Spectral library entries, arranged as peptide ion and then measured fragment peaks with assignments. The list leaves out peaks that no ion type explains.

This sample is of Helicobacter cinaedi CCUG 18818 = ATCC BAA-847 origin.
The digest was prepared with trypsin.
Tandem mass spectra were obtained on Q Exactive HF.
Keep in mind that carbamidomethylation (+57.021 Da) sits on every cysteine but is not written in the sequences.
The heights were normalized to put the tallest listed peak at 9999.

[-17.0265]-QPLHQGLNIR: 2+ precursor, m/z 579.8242
[572.352,9999] y5; [700.410,9574] y6; [110.072,8027] H immonium; [431.240,5424] a4; [419.238,3596] y7^2+; [459.235,3515] b4
[175.119,3171] y1; [223.155,3025] internal LH-CO; [683.387,2773] y6-NH3; [571.311,2121] precursor-NH3^2+; [476.263,2084] internal PLHQ; [587.292,2029] b5
[837.470,1892] y7; [181.097,1348] a2; [251.150,1317] internal LH; [266.124,1211] internal HQ; [209.092,1203] b2; [950.551,1133] y8
[871.443,1001] b8; [402.246,982] y3; [644.316,866] b6; [158.092,836] y1-NH3; [288.202,798] y2; [515.332,743] y4
[385.217,674] y3-NH3; [559.296,663] a5; [757.397,588] b7; [271.176,522] y2-NH3; [285.157,487] internal GLN; [228.134,402] internal LN
[379.209,395] internal LHQ; [186.088,377] internal QG; [475.780,361] y8^2+; [729.406,350] a7; [200.139,328] internal LN-CO
Confidence: 0.99

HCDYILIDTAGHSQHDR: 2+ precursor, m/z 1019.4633
[1349.656,9999] y12; [1123.492,9960] y10; [1008.460,9296] y9; [1236.574,8173] y11; [298.097,7182] b2; [689.273,6381] b5
[576.184,5986] b4; [802.356,5922] b6; [110.072,5683] H immonium; [413.123,5043] b3; [661.277,4838] a5; [836.369,4497] y7
[175.119,4145] y1; [439.129,3222] internal CDY; [1462.726,3188] y13; [395.114,2903] b3-H2O; [1030.465,2651] b8; [1010.467,2486] precursor-H2O^2+
[907.410,2475] y8; [548.192,1908] a4
Confidence: 0.99

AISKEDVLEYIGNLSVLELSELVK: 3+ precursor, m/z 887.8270
[136.076,9999] Y immonium; [985.521,8149] b9; [1116.652,7724] y10; [930.552,6655] y8; [1148.585,4807] b10; [817.466,4470] y7
[575.343,3257] y5; [743.394,3239] b7; [1029.621,3120] y9; [688.426,2910] y6; [1400.800,2824] y13; [856.480,2580] b8
[157.134,2578] a2; [243.134,2159] internal LE; [285.156,2052] internal IGN; [147.113,1866] y1; [488.309,1847] y4; [129.103,1498] y1-H2O
[773.411,1483] b14^2+; [330.166,1437] internal ELS; [249.160,1426] internal YI-CO; [359.266,1409] y3; [216.135,1333] internal SK; [429.236,1202] internal SVLE
[246.181,1198] y2; [644.325,1152] b6; [130.087,1148] y1-NH3; [493.264,1056] b9^2+; [1229.734,997] y11; [185.128,956] b2
[1261.669,901] b11; [967.511,890] b9-H2O; [1383.781,862] y13-NH3; [574.796,839] b10^2+; [443.251,817] internal LELS; [627.299,811] b6-NH3
[1343.776,802] y12; [172.072,790] internal GN; [406.197,772] internal LEY; [277.155,757] internal YI; [1130.580,717] b10-H2O; [342.203,679] internal VLE
[529.300,676] b5; [215.139,673] internal LE-CO; [799.454,663] y7-H2O; [715.396,654] a7; [356.220,611] internal LEL; [102.056,594] E immonium
Confidence: 0.99

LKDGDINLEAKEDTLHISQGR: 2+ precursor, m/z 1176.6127
[998.509,9999] b9; [1354.703,9989] y12; [1168.103,9262] precursor-NH3^2+; [911.508,8149] y8; [447.231,7724] y4; [1483.743,6718] y13
[1155.578,6386] y10; [697.372,6152] y6; [1167.616,5849] precursor-H2O^2+; [912.500,4936] y16^2+; [1026.529,4931] y9; [1283.661,4912] y11
[560.316,4650] y5; [1710.861,4101] y15; [1056.023,4023] y19^2+; [1596.849,3676] y14; [1441.705,3645] b13; [529.263,3379] b5
[810.465,2285] y7; [756.393,2160] b7; [1047.516,1732] y19-NH3^2+; [1823.963,1706] y16; [869.477,1684] b8; [642.343,1658] b6
[1197.636,1604] b11; [232.142,1516] y2; [1906.010,1496] b17; [1069.560,1461] b10; [989.991,1243] y18-NH3^2+; [1137.581,1236] y10-H2O
[903.491,1192] y16-H2O^2+; [1465.721,1138] y13-H2O; [1792.903,1133] b16; [360.200,1099] y3; [288.084,1037] internal DGD; [1693.853,933] y15-NH3
[739.364,906] b7-NH3; [798.921,831] y14^2+
Confidence: 0.95